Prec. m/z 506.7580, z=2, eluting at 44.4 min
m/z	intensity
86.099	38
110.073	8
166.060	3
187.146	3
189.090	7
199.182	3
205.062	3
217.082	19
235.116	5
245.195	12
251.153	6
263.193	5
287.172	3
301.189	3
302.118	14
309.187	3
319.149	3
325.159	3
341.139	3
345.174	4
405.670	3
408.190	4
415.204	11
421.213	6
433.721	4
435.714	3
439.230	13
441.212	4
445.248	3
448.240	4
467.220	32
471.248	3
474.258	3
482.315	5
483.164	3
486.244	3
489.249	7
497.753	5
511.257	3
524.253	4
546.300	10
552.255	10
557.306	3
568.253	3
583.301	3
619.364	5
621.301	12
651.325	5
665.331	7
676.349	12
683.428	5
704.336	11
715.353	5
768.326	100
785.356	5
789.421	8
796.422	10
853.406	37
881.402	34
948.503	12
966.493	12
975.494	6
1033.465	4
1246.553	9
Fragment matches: 86.099 imm L/I; 110.073 imm H; 189.090 a2; 205.062 GM(+15.99) internal; 217.082 b2; 235.116 HP internal; 245.195 y2; 251.153 IH internal; 302.118 PGM(+15.99) internal; 415.204 PGM(+15.99)L internal; 439.230 a4; 441.212 b8 2+; 467.220 b4; 497.753 prec-H2O 2+; 546.300 y5; 619.364 y6-CH4SO; 621.301 b6; 704.336 b7-CH4SO; 768.326 b7; 796.422 y7; 881.402 b8
Best hit: SEIHPGM(+15.99)LL
Match probability: 95%
Molecular formula: C44H73N11O14S | Calculated mass: 1011.5059 Da | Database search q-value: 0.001 | Source protein: Protein RRP5 homolog (PDCD11, Q14690) | Organism: Homo sapiens

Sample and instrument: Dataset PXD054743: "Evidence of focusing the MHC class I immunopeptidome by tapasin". Taxon: Homo sapiens. A protease was not used on the sample before the peptides were measured. What were the spectra measured on? TripleTOF 5600.